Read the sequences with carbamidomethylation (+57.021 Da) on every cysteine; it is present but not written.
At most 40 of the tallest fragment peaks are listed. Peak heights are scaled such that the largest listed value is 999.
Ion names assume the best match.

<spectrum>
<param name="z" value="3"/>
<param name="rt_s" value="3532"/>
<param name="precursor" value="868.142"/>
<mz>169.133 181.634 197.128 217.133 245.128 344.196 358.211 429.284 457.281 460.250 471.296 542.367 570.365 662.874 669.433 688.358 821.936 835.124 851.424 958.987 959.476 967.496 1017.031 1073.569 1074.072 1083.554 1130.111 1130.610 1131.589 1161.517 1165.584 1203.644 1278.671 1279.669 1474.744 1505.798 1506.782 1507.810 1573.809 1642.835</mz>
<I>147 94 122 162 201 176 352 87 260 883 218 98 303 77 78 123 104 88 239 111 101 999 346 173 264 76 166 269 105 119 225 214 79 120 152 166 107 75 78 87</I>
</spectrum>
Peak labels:
y_4 460.250
y_6 688.358
y_7 851.424
y_10 1165.584
y_11 1278.671
y_14 1505.798
y_15 1642.835
y_15 2+ 821.936
y_18 2+ 967.496
y_19 2+ 1017.031
y_20 2+ 1073.569
y_21 2+ 1130.111
y_22 2+ 1203.644
y_23 3+ 835.124
b_2 197.128
b_3 344.196
b_4 457.281
b_5 570.365
b_6 669.433
b_13 2+ 662.874
y_2-NH3 245.128
y_18-NH3 2+ 958.987
a_2 169.133
a_4 429.284
a_5 542.367
int. PFL 358.211
int. PFLI 471.296
y_20 2+ iso1 1074.072
y_21 2+ iso1 1130.610
y_11 iso1 1279.669
Likeliest peptide: VPFLIVPGHHGGIISNLYLDPTSR
Estimated confidence: very high
Modifications: none | Chemical formula: C121H188N32O32 | Matched intensity: 86% | Backbone bonds with an ion: 13 of 23 | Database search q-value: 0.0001 | Protein match: SAGA complex subunit SPT8 (SPT8, P38915) | Residues: 552-575 | Measured neutral mass: 2601.404 Da

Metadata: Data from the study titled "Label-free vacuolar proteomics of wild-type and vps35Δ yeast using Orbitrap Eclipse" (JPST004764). Material from Saccharomyces cerevisiae was analysed. Recorded for this sample: strain: BY4741; material: isolated vacuoles; genotype: vps35 deletion; time: stationary phase. Enzyme used for proteolysis: trypsin. Spectra were recorded on Orbitrap Eclipse using HCD fragmentation.